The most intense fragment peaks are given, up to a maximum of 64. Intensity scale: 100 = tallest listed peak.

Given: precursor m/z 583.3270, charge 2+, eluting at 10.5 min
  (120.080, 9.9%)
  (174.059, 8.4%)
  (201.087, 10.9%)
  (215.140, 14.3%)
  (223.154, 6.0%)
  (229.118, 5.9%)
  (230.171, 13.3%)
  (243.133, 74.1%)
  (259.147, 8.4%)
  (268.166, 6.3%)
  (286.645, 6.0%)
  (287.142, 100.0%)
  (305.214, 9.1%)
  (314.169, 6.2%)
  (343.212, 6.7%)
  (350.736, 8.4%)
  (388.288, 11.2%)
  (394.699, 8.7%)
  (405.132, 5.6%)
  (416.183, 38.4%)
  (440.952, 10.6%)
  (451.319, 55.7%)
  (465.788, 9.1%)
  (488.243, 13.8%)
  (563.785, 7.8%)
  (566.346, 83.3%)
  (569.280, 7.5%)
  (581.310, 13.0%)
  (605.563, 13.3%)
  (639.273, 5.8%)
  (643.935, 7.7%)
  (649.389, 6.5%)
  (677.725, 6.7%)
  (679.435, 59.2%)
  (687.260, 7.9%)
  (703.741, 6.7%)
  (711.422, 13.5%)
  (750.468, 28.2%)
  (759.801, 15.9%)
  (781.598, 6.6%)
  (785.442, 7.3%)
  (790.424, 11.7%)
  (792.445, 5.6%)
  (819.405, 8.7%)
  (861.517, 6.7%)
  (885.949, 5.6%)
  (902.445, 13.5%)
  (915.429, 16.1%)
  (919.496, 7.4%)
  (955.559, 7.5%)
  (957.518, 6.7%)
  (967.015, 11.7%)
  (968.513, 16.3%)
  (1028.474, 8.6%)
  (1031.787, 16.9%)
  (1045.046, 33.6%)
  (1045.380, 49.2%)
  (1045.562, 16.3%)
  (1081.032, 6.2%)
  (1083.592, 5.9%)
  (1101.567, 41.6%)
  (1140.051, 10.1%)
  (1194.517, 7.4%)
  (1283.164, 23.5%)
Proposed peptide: (+42.01)-MLEAIDK(+304.21)
Confidence in the match: confident, 99%
PTMs: acetylation on the N-terminus and a TMTpro tag on K7 | Chemical formula: C45[13C]7H89N9[15N]2O16S | Theoretical neutral mass: 1164.6385 Da | Error: +0.8 ppm | Backbone bonds with an ion: 6 of 6 | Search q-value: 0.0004 | Protein match: Multiple PDZ domain protein (MPDZ, O75970) | Measured neutral mass: 1164.639 Da | Order taken from the database: none
Fragment matches: 451.319 [y1 +K(+304.21)]; 566.346 [y2 +D]; 679.435 [y3 +I]; 750.468 [y4 +A]; 174.059 [b1 +(+42.01)-M]; 287.142 [b2 +L]; 416.183 [b3 +E]; 259.147 [a2]; 314.169 [internal LEA]; 305.214 [cleaved tag]

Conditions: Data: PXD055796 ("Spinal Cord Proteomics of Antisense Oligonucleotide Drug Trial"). Sample source (organism): Homo sapiens. Conditions of this sample: run type: fraction series; material: spinal cord tissue; extract: high-pH reversed-phase peptide fraction; fraction: 55. Proteins were digested with trypsin. Setup: Orbitrap Astral, HCD.